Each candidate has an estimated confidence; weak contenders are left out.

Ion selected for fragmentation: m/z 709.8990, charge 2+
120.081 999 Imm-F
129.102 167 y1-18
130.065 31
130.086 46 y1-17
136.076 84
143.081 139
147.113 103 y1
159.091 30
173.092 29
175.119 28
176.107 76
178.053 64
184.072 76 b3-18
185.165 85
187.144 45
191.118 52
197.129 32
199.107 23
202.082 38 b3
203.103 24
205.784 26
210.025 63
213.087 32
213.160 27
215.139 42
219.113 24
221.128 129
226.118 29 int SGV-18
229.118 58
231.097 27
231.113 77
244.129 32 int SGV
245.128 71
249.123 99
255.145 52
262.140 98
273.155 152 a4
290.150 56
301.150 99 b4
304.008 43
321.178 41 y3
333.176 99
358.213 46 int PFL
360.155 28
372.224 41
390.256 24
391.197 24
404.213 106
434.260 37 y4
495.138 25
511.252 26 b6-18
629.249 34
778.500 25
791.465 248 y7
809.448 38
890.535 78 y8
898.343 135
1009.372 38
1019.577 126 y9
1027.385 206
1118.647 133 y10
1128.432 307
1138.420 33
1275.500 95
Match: GSGVVEVPFLLSSK (99%)
Modified residues: none | Formula: C65H107N15O20 | Calculated monoisotopic mass: 1417.7817 Da | Precursor mass error: +1.2 ppm | Explained intensity: 46% | Backbone bonds with an ion: 8 of 13 | Protein's organism: Homo sapiens | Observed mass: 1417.783 Da | Specificity: one end was not made by the enzyme

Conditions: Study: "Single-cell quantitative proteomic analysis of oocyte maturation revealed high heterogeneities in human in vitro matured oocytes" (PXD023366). Biological source: Homo sapiens. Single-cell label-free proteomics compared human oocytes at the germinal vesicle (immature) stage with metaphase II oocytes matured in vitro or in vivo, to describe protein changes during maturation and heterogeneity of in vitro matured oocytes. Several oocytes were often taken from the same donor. Enzyme: trypsin. Acquisition: HCD on Q Exactive HF.